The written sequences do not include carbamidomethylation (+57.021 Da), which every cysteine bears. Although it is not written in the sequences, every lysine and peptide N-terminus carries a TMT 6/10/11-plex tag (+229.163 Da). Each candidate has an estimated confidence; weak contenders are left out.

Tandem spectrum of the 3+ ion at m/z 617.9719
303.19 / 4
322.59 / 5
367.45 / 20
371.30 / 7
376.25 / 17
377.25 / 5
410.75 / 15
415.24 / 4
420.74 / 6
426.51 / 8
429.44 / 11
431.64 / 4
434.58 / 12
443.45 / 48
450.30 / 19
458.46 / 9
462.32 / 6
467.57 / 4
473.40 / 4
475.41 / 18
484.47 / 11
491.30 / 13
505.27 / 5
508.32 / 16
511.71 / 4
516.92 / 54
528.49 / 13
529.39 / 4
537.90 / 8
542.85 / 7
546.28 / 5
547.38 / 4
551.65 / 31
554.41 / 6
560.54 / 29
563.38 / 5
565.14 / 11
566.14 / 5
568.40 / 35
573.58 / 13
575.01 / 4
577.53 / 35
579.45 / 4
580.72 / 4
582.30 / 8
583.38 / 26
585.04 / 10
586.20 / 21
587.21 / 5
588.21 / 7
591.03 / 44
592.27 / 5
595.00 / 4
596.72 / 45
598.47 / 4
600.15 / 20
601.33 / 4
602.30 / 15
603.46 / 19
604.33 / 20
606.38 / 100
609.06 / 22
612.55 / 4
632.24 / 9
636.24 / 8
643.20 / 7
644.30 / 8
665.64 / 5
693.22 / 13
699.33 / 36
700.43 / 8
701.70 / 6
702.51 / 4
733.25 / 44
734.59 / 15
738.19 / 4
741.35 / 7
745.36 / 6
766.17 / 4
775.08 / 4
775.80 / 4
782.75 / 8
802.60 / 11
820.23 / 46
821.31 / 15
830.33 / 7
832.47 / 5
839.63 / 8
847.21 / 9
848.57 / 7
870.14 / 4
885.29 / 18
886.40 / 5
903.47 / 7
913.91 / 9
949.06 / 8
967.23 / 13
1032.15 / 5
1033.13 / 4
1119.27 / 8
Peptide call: GQLGNWM(+15.99)SPADFQR (very high)
Modified residues: oxidation on M7
Formula: C78[13C]4H123N22[15N]O24S
Monoisotopic mass: 1850.8937 Da
Precursor mass error: +0.1 ppm
Bond coverage: 9 of 13
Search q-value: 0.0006
Source protein: Phosphoenolpyruvate carboxykinase [GTP], mitochondrial (PCK2, Q16822)
Position in protein: 129-142
Precursor neutral mass: 1850.894 Da
Residues the ladder does not order: G1-Q2, L3-N5, Q13-R14
Fragment ions:
303.19 → y2
410.75 → y7++
415.24 → b2
450.30 → y3
484.47 → y8++
516.92 → b7++
560.54 → b8++
565.14 → y4
566.14 → y4 isotope
577.53 → y9++
609.06 → b9++
636.24 → y5
699.33 → b5
700.43 → b5 isotope
733.25 → y6
820.23 → y7
821.31 → y7 isotope
885.29 → b6
886.40 → b6 isotope
967.23 → y8
1119.27 → b8

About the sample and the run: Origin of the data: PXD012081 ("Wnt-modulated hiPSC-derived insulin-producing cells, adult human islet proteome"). The sample under study is from Homo sapiens. Sample details: run type: fraction series; material: hiPSC-derived pancreatic endocrine cells and adult pancreatic islets (mixed in TMT pool); extract: basic pH reversed-phase peptide fraction. The sample was digested using trypsin. MS2 spectra: CID, acquired on Orbitrap Fusion. MS2 resolution: low (0.5 m/z tolerance).